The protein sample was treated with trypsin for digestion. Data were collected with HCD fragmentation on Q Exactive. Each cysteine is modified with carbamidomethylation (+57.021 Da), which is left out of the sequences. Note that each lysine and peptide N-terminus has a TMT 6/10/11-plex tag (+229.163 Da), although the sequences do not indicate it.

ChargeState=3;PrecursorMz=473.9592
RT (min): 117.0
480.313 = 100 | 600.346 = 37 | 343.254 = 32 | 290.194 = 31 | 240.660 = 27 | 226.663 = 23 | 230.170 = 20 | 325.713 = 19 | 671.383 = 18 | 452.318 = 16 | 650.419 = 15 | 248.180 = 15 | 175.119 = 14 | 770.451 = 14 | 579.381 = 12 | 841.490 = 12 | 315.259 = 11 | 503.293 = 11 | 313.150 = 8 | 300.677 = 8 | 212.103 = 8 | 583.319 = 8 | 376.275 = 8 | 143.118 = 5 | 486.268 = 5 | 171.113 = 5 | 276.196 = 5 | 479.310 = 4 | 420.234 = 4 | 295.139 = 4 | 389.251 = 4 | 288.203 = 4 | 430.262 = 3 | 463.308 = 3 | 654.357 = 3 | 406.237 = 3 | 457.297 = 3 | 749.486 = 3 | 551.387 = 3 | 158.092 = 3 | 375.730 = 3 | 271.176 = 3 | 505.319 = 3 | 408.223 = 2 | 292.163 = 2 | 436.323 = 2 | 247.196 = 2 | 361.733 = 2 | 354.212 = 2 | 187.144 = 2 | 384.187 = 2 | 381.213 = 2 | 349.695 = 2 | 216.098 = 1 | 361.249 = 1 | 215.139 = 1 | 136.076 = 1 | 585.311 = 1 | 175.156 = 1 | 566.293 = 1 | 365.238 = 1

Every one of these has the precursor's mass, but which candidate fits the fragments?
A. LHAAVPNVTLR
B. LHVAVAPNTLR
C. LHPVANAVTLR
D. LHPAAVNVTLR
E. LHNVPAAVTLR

Best fit: B
For the b and y ions, the match counts are 6 for A, 17 for B, 6 for C, 6 for D and 6 for E.

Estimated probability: 99%
Fragment annotation: 480.313 b2, 600.346 y5, 343.254 b1, 290.194 b3^2, 240.660 b2^2, 230.170 whole tag, 325.713 b4^2, 671.383 y6, 452.318 a2, 650.419 b4, 175.119 y1, 770.451 y7, 579.381 b3, 841.490 y8, 315.259 a1, 503.293 y4, 313.150 internal PNT, 300.677 y5^2, 212.103 internal PN, 583.319 y5-17, 143.118 internal VA-28, 486.268 y4-17, 171.113 internal VA, 295.139 internal PNT-18, 389.251 y3, 288.203 y2, 654.357 y6-17, 749.486 b5, 551.387 a3, 158.092 y1-17, 271.176 y2-17, 292.163 y5-17^2, 187.144 internal TL-28, 384.187 internal APNT, 216.098 internal NT, 215.139 internal TL